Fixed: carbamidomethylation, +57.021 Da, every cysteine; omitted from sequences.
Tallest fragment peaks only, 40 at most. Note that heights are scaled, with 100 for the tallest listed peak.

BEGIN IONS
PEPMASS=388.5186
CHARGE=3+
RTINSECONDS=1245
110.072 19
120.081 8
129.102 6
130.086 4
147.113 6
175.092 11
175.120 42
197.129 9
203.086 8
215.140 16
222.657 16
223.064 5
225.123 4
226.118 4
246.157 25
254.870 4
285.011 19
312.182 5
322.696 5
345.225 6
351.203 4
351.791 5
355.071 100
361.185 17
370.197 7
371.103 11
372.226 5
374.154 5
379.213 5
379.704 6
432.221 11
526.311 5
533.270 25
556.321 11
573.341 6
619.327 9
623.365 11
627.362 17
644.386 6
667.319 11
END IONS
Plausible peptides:
#1 HNECPHITR [40%]
Observed mass: 1162.534 Da
Assigned peaks: 110.072 [imm. H], 175.120 [y1], 312.182 [y5^2], 372.226 [y3-17], 526.311 [y4], 623.365 [y5]

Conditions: The protease used was trypsin. Fragment spectra were generated by HCD and measured on Orbitrap Fusion Lumos.